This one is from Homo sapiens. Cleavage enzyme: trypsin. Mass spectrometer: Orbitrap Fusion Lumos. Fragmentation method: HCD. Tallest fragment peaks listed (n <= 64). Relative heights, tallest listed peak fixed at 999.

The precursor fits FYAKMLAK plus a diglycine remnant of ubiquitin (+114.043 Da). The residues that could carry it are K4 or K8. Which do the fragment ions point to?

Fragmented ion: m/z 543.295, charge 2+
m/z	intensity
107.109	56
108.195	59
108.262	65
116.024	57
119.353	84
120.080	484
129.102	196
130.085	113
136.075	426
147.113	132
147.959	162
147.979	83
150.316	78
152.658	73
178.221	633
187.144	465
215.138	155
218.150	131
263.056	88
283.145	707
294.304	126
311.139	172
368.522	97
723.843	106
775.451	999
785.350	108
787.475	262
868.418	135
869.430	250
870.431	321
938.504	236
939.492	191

Compatible with y1 at 147.113 and y2 at 218.150: K4. Not compatible: K8. The peptide is FYAK(+114.04)MLAK, with the modification on K4.

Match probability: 0.99
Fragment matches:
120.080  imm. F
129.102  y1-H2O
130.085  y1-NH3
136.075  imm. Y
147.113  y1
218.150  y2
283.145  a2
311.139  b2
775.451  y6